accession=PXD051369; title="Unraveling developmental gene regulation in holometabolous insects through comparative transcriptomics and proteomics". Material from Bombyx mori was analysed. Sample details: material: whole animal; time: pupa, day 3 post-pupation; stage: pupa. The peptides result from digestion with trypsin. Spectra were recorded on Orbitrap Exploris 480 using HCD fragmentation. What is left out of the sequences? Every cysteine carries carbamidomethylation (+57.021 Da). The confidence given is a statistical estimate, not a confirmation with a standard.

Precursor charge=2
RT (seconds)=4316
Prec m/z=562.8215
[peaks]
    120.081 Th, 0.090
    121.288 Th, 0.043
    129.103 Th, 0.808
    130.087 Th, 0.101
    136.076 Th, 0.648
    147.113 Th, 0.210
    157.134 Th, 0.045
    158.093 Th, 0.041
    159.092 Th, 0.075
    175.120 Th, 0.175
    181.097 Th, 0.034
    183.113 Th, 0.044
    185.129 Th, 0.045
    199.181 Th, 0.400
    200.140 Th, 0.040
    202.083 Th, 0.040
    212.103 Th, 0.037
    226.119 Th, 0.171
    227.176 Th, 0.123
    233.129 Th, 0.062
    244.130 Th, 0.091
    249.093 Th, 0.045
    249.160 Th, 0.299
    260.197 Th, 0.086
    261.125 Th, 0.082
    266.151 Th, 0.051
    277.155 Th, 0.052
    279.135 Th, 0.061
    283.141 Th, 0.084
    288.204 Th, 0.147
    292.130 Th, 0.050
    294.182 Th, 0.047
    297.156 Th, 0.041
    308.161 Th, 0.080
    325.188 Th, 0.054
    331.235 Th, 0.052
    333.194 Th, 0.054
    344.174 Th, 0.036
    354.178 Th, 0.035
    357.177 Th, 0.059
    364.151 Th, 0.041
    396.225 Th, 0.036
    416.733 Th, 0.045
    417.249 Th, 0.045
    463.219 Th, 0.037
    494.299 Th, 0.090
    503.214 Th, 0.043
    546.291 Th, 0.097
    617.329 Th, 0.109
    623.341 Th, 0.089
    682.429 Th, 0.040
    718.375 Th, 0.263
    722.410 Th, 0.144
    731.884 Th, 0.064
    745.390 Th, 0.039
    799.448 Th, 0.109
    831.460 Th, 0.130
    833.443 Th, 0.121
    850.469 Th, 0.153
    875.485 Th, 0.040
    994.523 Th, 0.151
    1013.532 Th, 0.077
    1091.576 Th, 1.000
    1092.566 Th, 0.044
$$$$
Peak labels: 147.113: y1 +K, 260.197: y2 +L, 331.235: y3 +A, 494.299: y4 +Y, 623.341: y5 +E, 129.103: y1-H2O, 130.087: y1-NH3, 994.523: y8-NH3, 136.076: immonium Y
Possible sequences:
#1 IKM[Oxidation]LEYALK: 50%